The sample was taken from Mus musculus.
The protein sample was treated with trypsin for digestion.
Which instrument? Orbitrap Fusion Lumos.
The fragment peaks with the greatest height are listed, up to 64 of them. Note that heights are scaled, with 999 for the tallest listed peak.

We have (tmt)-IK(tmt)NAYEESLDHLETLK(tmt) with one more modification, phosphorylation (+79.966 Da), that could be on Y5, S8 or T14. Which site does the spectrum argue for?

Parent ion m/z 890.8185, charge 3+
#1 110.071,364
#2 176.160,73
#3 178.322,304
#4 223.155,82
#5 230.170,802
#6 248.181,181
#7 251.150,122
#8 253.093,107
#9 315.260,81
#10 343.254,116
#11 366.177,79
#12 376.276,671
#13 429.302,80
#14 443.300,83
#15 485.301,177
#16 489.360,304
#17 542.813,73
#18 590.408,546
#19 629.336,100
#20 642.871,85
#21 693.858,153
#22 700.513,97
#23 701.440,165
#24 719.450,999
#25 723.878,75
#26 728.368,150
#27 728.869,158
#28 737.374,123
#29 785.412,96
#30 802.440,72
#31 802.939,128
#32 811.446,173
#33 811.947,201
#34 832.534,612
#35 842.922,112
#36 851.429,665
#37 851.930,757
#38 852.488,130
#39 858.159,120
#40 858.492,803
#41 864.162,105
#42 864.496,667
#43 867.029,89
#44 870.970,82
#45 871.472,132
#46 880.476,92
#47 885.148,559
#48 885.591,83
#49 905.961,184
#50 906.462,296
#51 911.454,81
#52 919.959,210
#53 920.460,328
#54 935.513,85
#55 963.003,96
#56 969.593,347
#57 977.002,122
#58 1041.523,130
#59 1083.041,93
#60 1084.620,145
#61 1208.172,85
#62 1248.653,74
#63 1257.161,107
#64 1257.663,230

Putting the modification on Y5 matches b6^2 at 629.336, b7^2 at 693.858 and b6 at 1257.663; putting it on S8 does not. The ion evidence from y4 at 719.450, y5 at 832.534 and b10^2 at 851.429 matches a modified Y5 and not a modification on T14. The site of modification is Y5; the peptide is (tmt)-IK(tmt)NAY(ph)EESLDHLETLK(tmt).

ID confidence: very strong, 99%
Marked peaks: immonium H at 110.071, internal HL-28 at 223.155, cleaved tag at 230.170, internal HL at 251.150, internal DH at 253.093, a1 at 315.260, b1 at 343.254, internal LDH at 366.177, y1 at 376.276, b4^2 at 443.300, y6^2 at 485.301, y2 at 489.360, y7^2 at 542.813, y3 at 590.408, b6^2 at 629.336, y9^2 at 642.871, b7^2 at 693.858, b2 at 700.513, y4-18 at 701.440, y4 at 719.450, b8-18^2 at 728.368, b8-18^2+i at 728.869, b8^2 at 737.374, y5 at 832.534, b10-17^2 at 842.922, b10^2 at 851.429, b10^2+i at 851.930, parent-98^3 at 858.159, parent-17^3 at 885.148, b4 at 885.591, b11-17^2 at 911.454, b11^2 at 919.959, b11^2+i at 920.460, y6 at 969.593, b14-17^2 at 1083.041, y7 at 1084.620, b6 at 1257.663